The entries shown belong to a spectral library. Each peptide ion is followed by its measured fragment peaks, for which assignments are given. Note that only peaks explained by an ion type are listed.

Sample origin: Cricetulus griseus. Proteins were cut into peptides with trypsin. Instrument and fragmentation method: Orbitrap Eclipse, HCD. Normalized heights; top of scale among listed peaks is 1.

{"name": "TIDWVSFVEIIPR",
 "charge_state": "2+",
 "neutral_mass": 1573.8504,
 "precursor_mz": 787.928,
 "ms2": [[159.09, 0.12, "immonium W"], [175.12, 0.03, "y1"], [187.14, 0.47, "a2"], [215.14, 0.12, "b2"], [229.12, 0.03, "internal-ID"], [272.17, 0.16, "y2"], [274.12, 0.09, "internal-DW-CO"], [302.11, 0.15, "internal-DW"], [312.15, 0.02, "b3-H2O"], [330.16, 0.30, "b3"], [385.26, 0.09, "y3"], [401.18, 0.04, "internal-DWV"], [488.25, 0.11, "a4"], [498.34, 0.08, "y4"], [516.24, 0.12, "b4"], [587.32, 0.02, "a5"], [615.32, 0.06, "b5"], [627.38, 0.13, "y5"], [726.44, 0.14, "y6"], [873.52, 0.18, "y7"], [960.55, 1.00, "y8"], [1059.62, 0.45, "y9"], [1245.69, 0.14, "y10"], [1360.72, 0.38, "y11"]]}
Est. probability: 99%

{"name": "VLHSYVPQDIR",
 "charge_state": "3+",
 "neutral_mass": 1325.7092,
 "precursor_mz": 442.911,
 "ms2": [[175.12, 0.29, "y1"], [288.20, 0.81, "y2"], [306.16, 0.15, "y5-NH3++"], [314.67, 0.59, "y5++"], [341.14, 0.14, "internal-PQD"], [350.22, 0.19, "b3"], [403.23, 0.28, "y3"], [419.24, 0.18, "b4-H2O"], [437.25, 0.16, "b4"], [531.29, 0.45, "y4"], [582.30, 0.44, "b5-H2O"], [600.31, 0.35, "b5"], [628.34, 1.00, "y5"], [699.38, 0.26, "b6"]]}
Est. probability: 99%

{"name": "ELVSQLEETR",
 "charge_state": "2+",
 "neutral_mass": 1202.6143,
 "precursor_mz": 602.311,
 "ms2": [[175.12, 0.15, "y1"], [187.11, 0.06, "internal-VS"], [215.14, 0.53, "a2"], [216.10, 0.09, "internal-SQ"], [225.12, 0.10, "b2-H2O"], [243.13, 0.46, "b2"], [276.17, 0.11, "y2"], [324.19, 0.09, "b3-H2O"], [342.20, 0.05, "b3"], [405.21, 0.09, "y3"], [411.22, 0.06, "b4-H2O"], [423.20, 0.06, "y7-NH3++"], [534.25, 0.24, "y4"], [647.33, 0.39, "y5"], [757.39, 0.05, "y6-H2O"], [758.37, 0.06, "y6-NH3"], [775.39, 0.21, "y6"], [845.40, 0.06, "y7-NH3"], [862.42, 1.00, "y7"], [961.49, 0.45, "y8"]]}
Est. probability: 99%